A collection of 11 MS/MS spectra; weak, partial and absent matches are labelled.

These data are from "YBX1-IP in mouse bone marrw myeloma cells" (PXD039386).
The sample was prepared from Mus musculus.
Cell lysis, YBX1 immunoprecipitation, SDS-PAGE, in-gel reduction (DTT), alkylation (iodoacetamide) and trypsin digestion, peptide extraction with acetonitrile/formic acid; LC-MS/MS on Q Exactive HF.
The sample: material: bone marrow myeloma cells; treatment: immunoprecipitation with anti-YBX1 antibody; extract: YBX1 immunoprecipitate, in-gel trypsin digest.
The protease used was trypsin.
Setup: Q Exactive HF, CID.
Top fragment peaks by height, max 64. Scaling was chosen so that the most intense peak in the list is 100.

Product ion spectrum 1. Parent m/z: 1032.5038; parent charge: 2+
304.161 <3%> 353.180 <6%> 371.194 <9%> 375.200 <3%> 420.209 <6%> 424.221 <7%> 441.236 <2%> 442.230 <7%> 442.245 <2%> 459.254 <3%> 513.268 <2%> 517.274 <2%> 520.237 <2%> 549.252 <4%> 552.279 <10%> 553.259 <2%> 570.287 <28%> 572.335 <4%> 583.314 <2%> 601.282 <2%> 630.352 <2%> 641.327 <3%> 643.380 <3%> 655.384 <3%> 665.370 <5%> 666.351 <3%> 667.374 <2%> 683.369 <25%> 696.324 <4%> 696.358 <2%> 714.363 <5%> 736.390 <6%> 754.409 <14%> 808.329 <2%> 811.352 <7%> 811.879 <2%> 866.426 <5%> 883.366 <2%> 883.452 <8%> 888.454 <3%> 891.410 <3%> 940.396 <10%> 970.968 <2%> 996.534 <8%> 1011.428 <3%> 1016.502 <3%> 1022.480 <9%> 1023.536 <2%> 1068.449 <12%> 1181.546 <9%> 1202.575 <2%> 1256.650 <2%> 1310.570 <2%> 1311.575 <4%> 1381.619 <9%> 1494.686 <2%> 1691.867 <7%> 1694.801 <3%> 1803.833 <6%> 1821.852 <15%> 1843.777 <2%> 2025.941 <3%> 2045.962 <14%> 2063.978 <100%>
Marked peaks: b3-18 (353.180) | b3 (371.194) | y3 (420.209) | b4-18 (424.221) | b4 (442.230) | y4 (549.252) | b5-18 (552.279) | b5-17 (553.259) | b5 (570.287) | b6-18 (665.370) | b6-17 (666.351) | b6 (683.369) | y5 (696.324) | b7-18 (736.390) | b7 (754.409) | y6 (811.352) | y13(2+) (811.879) | b8-17 (866.426) | b8 (883.452) | y7 (940.396) | b9 (996.534) | y8 (1068.449) | y9 (1181.546) | y10 (1310.570) | y10+i (1311.575) | y11 (1381.619) | y12 (1494.686) | y15-18 (1803.833) | y15 (1821.852) | parent (2063.978)
What it could be:
1. ELQAQIAELQEDFESE(+57.02)K - 0.60
2. ELQAQIAELQEDFESEK(+57.02) - 0.10
The peaks do not settle the modification site.
Precursor neutral mass: 2062.993 Da

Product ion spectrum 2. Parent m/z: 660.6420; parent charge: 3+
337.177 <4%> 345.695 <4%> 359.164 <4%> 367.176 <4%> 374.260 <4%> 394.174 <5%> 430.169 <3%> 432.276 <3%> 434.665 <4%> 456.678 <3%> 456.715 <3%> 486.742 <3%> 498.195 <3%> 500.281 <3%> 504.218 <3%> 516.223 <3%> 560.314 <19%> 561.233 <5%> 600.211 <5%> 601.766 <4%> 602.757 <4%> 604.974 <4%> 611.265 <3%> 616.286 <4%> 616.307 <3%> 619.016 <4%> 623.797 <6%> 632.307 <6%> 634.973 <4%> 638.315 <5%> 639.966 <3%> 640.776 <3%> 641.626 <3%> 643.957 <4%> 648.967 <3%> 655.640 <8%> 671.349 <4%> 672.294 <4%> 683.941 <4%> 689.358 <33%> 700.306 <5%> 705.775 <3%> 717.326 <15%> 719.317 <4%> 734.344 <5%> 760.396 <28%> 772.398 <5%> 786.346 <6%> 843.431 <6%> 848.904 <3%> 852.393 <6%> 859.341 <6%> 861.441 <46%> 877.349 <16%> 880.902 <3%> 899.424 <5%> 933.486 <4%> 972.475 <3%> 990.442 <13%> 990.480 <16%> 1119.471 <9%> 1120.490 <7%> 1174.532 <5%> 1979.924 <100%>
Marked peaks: b7(2+) (359.164) | b8-18(2+) (430.169) | y8-18(2+) (486.742) | b4 (504.218) | y4 (560.314) | b5 (561.233) | b11-18(2+) (601.766) | y10-17(2+) (623.797) | y10(2+) (632.307) | y5-18 (671.349) | y5 (689.358) | b7-17 (700.306) | b7 (717.326) | y6 (760.396) | y7-18 (843.431) | y15-17(2+) (852.393) | b8-18 (859.341) | y7 (861.441) | b8 (877.349) | y8-18 (972.475) | b9 (990.442) | y8 (990.480) | b10 (1119.471) | parent (1979.924)
What it could be:
1. KMEDGVGC(+57.02)LETAEEAK(+57.02)R - 0.45
2. KMEDGVGC(+57.02)LETAEE(+57.02)AKR - 0.30
The peaks do not settle the modification site.
Precursor neutral mass: 1978.904 Da

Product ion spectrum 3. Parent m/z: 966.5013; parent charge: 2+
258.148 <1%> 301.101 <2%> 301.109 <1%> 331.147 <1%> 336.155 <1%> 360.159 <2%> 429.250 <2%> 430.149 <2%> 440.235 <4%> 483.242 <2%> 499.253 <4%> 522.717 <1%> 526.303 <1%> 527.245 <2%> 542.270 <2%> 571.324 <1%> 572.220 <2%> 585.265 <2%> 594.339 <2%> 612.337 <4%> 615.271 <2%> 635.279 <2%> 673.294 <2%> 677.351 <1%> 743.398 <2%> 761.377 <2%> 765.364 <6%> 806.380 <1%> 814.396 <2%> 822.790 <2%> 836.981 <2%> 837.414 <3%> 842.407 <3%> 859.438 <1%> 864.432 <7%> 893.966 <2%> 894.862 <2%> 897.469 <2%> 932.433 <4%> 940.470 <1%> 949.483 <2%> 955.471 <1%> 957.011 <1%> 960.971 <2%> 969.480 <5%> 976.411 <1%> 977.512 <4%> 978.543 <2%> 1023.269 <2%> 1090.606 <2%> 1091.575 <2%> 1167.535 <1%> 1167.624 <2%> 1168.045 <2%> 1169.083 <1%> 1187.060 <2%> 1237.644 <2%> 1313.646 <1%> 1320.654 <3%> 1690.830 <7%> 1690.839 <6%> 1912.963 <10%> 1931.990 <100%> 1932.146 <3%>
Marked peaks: y3 (440.235) | b4 (499.253) | b5 (612.337) | y6 (765.364) | y14-17(2+) (837.414) | y7 (864.432) | b8 (955.471) | y8 (977.512) | y9 (1090.606) | b10 (1167.624) | y11 (1320.654) | y14 (1690.839) | parent (1931.990)
What it could be:
1. LQQELDDLLVD(-18.01)LDHQR - 0.45
2. LQQELDDLLVDLD(-18.01)HQR - 0.45
The peaks do not settle the modification site.
Precursor neutral mass: 1930.988 Da

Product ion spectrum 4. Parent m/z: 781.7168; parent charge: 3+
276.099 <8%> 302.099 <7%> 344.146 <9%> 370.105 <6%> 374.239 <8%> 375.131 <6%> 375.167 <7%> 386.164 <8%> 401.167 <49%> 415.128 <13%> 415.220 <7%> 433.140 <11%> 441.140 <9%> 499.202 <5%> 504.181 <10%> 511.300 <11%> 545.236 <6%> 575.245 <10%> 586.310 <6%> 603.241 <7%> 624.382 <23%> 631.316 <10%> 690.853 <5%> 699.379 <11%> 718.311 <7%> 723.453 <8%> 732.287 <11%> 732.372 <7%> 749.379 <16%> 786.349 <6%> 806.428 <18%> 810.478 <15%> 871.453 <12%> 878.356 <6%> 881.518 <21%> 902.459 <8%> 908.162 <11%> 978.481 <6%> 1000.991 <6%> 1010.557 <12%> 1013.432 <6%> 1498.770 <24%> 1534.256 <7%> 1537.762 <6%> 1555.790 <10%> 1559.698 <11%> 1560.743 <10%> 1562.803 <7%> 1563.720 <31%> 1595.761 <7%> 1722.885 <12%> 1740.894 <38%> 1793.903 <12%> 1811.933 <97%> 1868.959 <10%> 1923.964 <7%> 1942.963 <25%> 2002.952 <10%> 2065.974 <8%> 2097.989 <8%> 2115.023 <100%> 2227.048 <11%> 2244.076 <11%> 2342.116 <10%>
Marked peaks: y3 (374.239) | int(LTC(+57.02)) (375.167) | b3 (401.167) | int(AELT) (415.220) | y4 (511.300) | a5 (575.245) | b5 (603.241) | y5 (624.382) | y12-17(2+) (690.853) | y6 (723.453) | b6 (732.287) | y14(2+) (806.428) | y7 (810.478) | y8 (881.518) | y9 (1010.557) | y13 (1498.770) | y15-18 (1722.885) | y15 (1740.894) | y16-18 (1793.903) | y16 (1811.933) | y17 (1942.963)
What it could be:
1. (+57.02)-VEDMAELTC(+57.02)LNEASVLHNLK - 0.65
2. VE(+57.02)DMAELTC(+57.02)LNEASVLHNLK - 0.05
The peaks do not settle the modification site.
Precursor neutral mass: 2342.129 Da

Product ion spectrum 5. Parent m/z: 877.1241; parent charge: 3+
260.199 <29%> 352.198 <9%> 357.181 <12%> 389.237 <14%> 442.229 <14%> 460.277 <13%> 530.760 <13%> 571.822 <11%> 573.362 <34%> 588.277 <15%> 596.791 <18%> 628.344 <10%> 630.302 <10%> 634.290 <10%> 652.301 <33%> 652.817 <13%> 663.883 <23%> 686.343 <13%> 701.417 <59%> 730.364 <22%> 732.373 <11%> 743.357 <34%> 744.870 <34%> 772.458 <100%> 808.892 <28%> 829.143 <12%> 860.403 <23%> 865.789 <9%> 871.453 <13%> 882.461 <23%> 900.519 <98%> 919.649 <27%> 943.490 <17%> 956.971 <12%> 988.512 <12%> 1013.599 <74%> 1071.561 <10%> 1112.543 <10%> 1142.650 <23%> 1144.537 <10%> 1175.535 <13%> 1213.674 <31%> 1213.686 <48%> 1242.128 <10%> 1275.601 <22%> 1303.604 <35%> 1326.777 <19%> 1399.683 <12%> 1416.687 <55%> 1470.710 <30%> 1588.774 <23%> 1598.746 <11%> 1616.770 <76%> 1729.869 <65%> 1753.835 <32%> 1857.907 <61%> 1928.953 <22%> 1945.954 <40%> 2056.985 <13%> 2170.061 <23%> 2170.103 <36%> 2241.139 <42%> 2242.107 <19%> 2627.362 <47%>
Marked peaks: none
What it could be: unassigned
Precursor neutral mass: 2628.350 Da

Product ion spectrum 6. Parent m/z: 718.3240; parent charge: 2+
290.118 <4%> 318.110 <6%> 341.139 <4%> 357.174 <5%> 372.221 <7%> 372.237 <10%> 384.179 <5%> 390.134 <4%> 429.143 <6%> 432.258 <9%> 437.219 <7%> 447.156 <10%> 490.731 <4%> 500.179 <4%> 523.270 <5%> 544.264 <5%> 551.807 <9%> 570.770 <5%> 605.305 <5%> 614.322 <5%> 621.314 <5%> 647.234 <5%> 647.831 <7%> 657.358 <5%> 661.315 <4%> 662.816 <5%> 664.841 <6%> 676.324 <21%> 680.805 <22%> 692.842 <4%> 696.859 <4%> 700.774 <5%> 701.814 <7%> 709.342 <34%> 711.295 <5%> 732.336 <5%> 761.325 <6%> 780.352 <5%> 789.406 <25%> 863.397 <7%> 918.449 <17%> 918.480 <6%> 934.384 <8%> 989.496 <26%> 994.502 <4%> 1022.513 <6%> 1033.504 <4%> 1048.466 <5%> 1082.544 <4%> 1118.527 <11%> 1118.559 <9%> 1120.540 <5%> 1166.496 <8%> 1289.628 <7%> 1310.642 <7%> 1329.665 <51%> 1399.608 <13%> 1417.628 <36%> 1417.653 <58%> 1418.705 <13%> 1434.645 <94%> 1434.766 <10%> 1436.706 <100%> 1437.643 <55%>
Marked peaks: a2 (290.118) | b2 (318.110) | b3-18 (429.143) | y3 (432.258) | b3 (447.156) | b4-18 (500.179) | b5 (647.234) | y5 (676.324) | y6 (789.406) | y7 (918.449) | y8 (989.496) | y9 (1118.527)
What it could be:
1. EM(+57.02)EAELEDERK - 0.50
2. E(+57.02)MEAELEDERK - 0.20
The peaks do not settle the modification site.
Precursor neutral mass: 1434.633 Da

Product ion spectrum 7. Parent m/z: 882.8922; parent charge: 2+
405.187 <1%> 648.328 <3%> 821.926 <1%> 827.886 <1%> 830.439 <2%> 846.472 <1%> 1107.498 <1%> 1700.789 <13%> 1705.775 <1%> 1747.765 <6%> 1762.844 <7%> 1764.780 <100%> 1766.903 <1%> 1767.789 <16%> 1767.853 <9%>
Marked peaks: b3 (405.187) | y6 (648.328) | y10 (1107.498) | parent (1764.780)
What it could be:
1. KM(+15.99)ED(-18.01)GVGC(+57.02)LETAEEAK - 0.30
2. KM(+15.99)E(-18.01)DGVGC(+57.02)LETAEEAK - 0.05
The peaks do not settle the modification site.
Precursor neutral mass: 1763.770 Da

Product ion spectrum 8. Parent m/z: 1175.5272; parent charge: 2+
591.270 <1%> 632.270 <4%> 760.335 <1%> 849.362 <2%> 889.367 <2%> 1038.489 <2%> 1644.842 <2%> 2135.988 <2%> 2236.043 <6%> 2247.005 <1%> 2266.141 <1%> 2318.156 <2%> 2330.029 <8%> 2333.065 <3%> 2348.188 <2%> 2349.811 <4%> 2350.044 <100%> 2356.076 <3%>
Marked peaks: y5 (591.270) | b5 (632.270) | b6 (760.335) | y7 (849.362) | b7 (889.367) | parent (2350.044)
What it could be:
1. M(+15.99)QQN(+0.98)IQELEEQLEEEESAR - 0.65
2. M(+15.99)Q(+0.98)QNIQELEEQLEEEESAR - 0.10
3. M(+15.99)QQ(+0.98)NIQELEEQLEEEESAR - 0.10
The peaks do not settle the modification site.
Precursor neutral mass: 2349.040 Da

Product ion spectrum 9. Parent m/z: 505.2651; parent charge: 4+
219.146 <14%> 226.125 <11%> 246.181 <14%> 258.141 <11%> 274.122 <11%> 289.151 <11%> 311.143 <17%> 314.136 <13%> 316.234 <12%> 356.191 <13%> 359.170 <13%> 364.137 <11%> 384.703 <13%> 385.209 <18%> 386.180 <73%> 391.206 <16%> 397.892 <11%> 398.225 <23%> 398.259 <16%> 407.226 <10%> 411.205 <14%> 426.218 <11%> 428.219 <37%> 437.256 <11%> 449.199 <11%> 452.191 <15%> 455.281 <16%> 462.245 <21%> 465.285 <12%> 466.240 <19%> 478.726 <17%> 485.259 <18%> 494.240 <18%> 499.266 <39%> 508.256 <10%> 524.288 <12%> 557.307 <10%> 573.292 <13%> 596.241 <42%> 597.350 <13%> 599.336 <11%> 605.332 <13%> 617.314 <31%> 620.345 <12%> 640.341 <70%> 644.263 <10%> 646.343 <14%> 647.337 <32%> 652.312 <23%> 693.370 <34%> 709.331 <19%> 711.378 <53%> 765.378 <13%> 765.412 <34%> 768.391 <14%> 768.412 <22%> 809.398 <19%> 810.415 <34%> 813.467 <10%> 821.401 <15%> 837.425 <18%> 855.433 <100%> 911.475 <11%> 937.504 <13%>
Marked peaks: y6(2+) (356.191) | y7(2+) (384.703) | b3 (386.180) | y8(2+) (428.219) | int(AGEH(+57.02)) (452.191) | b4 (499.266) | y11(2+) (605.332) | b10-17(2+) (617.314) | y5 (640.341) | y6-18 (693.370) | y6 (711.378) | y7 (768.391) | b6 (809.398) | y8-18 (837.425) | y8 (855.433)
What it could be:
1. TFHIFYQLLSGAGEH(+57.02)LK - 0.55
2. TFHIFYQLLSGAGE(+57.02)HLK - 0.15
The peaks do not settle the modification site.
Precursor neutral mass: 2017.031 Da

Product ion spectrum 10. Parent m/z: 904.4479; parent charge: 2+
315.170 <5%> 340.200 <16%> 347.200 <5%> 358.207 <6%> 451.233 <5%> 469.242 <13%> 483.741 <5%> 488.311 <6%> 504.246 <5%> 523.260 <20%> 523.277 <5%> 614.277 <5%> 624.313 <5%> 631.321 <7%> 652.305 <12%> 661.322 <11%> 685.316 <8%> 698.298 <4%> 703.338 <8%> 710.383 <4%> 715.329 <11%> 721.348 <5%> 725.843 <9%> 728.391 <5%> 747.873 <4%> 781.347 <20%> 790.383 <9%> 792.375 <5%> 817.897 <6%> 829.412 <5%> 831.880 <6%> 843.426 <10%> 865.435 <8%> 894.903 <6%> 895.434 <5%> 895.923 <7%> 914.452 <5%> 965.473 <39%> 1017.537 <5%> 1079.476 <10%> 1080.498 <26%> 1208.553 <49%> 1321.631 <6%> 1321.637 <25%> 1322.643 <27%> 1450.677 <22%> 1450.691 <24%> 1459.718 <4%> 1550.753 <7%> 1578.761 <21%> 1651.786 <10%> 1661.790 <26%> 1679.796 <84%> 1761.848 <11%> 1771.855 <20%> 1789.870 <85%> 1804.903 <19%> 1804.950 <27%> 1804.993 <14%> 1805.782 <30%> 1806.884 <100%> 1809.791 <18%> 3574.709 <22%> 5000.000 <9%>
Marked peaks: y3-18 (340.200) | y3 (358.207) | y4-18 (469.242) | b5 (523.260) | a6 (624.313) | b6 (652.305) | b12(2+) (661.322) | y6-18 (710.383) | b13(2+) (725.843) | y6 (728.391) | b7 (781.347) | y7 (843.426) | parent-18(2+) (895.434) | parent-17(2+) (895.923) | y8 (914.452) | b9 (965.473) | b10 (1080.498) | b11 (1208.553) | b12 (1321.637) | b12+i (1322.643) | b13 (1450.677) | b14 (1578.761) | b15 (1661.790)
What it could be:
1. HSQAVEELADQLEQT(-18.01)K - 0.80
Precursor neutral mass: 1806.881 Da

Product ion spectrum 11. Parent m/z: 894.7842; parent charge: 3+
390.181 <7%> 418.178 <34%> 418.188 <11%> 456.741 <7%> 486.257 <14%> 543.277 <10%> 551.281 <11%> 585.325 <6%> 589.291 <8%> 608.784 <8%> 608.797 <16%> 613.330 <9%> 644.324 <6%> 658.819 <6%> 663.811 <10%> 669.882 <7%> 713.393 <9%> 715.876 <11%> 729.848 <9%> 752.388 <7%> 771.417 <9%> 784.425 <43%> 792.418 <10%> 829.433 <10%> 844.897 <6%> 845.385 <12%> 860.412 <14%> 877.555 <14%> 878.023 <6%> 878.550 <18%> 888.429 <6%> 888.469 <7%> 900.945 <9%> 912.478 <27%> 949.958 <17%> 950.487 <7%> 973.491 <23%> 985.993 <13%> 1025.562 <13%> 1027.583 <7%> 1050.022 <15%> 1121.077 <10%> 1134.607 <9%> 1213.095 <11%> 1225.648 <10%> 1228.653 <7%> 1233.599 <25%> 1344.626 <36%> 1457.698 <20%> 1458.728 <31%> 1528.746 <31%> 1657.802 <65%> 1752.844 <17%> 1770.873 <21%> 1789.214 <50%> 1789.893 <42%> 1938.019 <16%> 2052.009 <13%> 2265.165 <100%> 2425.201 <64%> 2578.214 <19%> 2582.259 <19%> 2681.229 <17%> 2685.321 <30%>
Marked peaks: y8(2+) (456.741) | y4 (486.257) | b5 (543.277) | b10(2+) (551.281) | y5 (585.325) | b11(2+) (608.784) | y11(2+) (613.330) | b6 (644.324) | b12-18(2+) (663.811) | y6 (713.393) | y7 (784.425) | b8 (860.412) | y8 (912.478) | b17(2+) (949.958) | b9 (973.491) | y9 (1025.562) | y11 (1225.648) | b12 (1344.626) | b13 (1457.698) | b14 (1528.746) | b15 (1657.802) | b16-18 (1752.844) | b16 (1770.873) | y17 (1938.019)
What it could be:
1. KLDGETTDLQDQIAELQAQVD(-18.01)ELK - 0.50
2. KLDGETTDLQDQIAELQAQVDE(-18.01)LK - 0.35
The peaks do not settle the modification site.
Precursor neutral mass: 2681.331 Da